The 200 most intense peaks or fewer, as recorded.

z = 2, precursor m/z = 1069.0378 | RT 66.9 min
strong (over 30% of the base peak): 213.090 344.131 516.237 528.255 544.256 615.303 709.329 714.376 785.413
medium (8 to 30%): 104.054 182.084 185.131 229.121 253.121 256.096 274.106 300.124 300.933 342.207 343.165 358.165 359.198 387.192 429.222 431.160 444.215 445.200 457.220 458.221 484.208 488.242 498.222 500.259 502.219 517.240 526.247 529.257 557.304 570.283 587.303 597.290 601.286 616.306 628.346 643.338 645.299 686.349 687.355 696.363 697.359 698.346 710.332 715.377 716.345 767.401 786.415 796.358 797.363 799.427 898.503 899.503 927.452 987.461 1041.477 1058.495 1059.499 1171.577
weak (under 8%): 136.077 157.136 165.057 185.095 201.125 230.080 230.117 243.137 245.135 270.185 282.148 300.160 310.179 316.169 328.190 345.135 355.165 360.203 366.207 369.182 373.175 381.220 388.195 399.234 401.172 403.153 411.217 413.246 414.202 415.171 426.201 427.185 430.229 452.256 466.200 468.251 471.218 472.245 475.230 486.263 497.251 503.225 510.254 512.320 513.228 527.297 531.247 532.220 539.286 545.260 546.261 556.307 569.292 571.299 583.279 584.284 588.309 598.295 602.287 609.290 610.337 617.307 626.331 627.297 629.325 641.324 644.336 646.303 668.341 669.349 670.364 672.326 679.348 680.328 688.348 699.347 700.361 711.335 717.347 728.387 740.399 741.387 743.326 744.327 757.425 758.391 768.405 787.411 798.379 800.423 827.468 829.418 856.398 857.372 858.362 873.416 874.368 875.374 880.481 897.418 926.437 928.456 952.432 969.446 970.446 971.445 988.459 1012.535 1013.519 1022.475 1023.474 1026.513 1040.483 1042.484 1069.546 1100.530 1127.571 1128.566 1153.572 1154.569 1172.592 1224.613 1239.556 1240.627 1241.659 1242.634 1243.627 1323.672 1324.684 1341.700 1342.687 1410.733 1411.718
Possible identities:
1. ASDIEVVAINDLTSPDMLAY 99%
Mods: none | Chemical formula: C93H149N21O34S | Theoretical neutral mass: 2136.0297 Da | Error: +14.7 ppm | Intensity explained: 58% | Backbone bonds with an ion: 16 of 19 | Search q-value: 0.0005 | Observed mass: 2136.061 Da | Cleavage: one end was not made by the enzyme | Residues whose order the peaks leave open: A1-D3, P15-D16
Fragment assignments: immonium M 104.054, immonium Y 136.077, internal-AI-CO 157.136, y1 182.084, internal-SP 185.095, internal-AI 185.131, internal-DI-CO 201.125, internal-PD 213.090, internal-DI 229.121, internal-ND 230.080, internal-IE 243.137, internal-ML 245.135, y2 253.121, b3-H2O 256.096, internal-VVA 270.185, b3 274.106, internal-SPD 300.124, internal-EVV-H2O 310.179, internal-EVV 328.190, internal-IEV 342.207, internal-IND 343.165, internal-PDM 344.131, internal-PDM iso1 345.135, internal-DIE 358.165, a4 359.198, a4 iso1 360.203, y3 366.207, b4-H2O 369.182, b4 387.192, b4 iso1 388.195, internal-TSPD 401.172, internal-AIND 414.202, internal-NDLT 444.215, internal-SDIE 445.200, internal-PDML 457.220, internal-PDML iso1 458.221, a5 488.242, y4 497.251, b5-H2O 498.222, b5 516.237, b5 iso1 517.240, internal-PDMLA 528.255, internal-PDMLA iso1 529.257, b6-H2O 597.290, b6-H2O iso1 598.295, b6 615.303, b6 iso1 616.306, b6 iso2 617.307, b7-H2O 696.363, y6 709.329, y6 iso1 710.332, y6 iso2 711.335, b7 714.376, b7 iso1 715.377, b8-H2O 767.401, b8-H2O iso1 768.405, b8 785.413, b8 iso1 786.415, y7 796.358, y7 iso1 797.363, b9-H2O 880.481, y8 897.418, b9 898.503, b9 iso1 899.503, b10 1012.535, b11 1127.571, b11 iso1 1128.566, y11 1239.556, b13-NH3 1324.684, b13 1341.700, b14-H2O 1410.733, b14-NH3 1411.718

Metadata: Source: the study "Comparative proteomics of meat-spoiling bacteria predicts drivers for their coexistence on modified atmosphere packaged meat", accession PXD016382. Experimental condition: material: bacterial cells; medium: meat simulation medium; time: exponential growth phase. Digestion of the proteins employed trypsin. Instrument: Q Exactive HF-X (fragmentation by HCD).